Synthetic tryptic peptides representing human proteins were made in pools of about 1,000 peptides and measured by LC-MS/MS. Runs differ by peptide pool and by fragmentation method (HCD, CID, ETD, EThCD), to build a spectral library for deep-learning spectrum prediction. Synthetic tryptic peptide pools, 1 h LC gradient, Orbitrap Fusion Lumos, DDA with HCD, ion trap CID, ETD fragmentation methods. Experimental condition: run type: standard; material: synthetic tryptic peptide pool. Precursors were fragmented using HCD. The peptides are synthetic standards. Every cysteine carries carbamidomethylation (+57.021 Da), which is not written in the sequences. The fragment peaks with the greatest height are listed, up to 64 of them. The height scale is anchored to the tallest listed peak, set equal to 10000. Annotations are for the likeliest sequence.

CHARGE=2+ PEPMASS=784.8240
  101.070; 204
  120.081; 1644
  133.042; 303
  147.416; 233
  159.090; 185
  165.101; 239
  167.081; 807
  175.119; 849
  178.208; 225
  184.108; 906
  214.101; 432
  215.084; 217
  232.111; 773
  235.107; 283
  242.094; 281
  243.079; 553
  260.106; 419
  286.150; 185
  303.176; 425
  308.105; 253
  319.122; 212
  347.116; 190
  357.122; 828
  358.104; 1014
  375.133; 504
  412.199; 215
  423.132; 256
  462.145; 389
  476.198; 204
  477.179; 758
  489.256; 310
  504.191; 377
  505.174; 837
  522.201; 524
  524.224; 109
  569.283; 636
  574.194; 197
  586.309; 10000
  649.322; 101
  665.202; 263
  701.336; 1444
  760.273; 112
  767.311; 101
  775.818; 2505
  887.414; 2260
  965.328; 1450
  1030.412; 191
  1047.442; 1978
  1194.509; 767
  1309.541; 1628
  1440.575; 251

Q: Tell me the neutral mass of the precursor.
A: Taking the proton mass 1.00728 off the m/z and then multiplying by 2 gives 1567.633 Da.

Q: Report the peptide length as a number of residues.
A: The peptide has 11 residues.

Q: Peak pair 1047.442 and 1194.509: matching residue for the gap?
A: The match is phenylalanine (F): gap 147.067, residue mass 147.068.

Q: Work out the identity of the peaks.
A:
y1 +R: 175.119
y2 +Q: 303.176
y3 +W: 489.256
y4 +P: 586.309
y5 +D: 701.336
y6 +W: 887.414
y7 +C: 1047.442
y7++: 524.224
y8 +F: 1194.509
y9 +D: 1309.541
y10 +M: 1440.575
b2 +QM: 260.106
b3 +D: 375.133
b4 +F: 522.201
y2-NH3: 286.150
y4-NH3: 569.283
y7-NH3: 1030.412
b2-H2O: 242.094
b2-NH3: 243.079
b3-H2O: 357.122
b3-NH3: 358.104
b4-H2O: 504.191
b4-NH3: 505.174
b5-NH3: 665.202
b7-H2O: 965.328
a1: 101.070
a2: 232.111
prec-H2O++: 775.818
internal FC: 308.105
internal CW-CO: 319.122
internal CW: 347.116
internal PWQ: 412.199
internal DFC: 423.132
internal CWD: 462.145
immonium F: 120.081
immonium C(cam): 133.042
immonium W: 159.090

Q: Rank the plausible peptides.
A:
- QMDFCWDPWQR: very high

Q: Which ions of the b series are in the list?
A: b2, b3 and b4.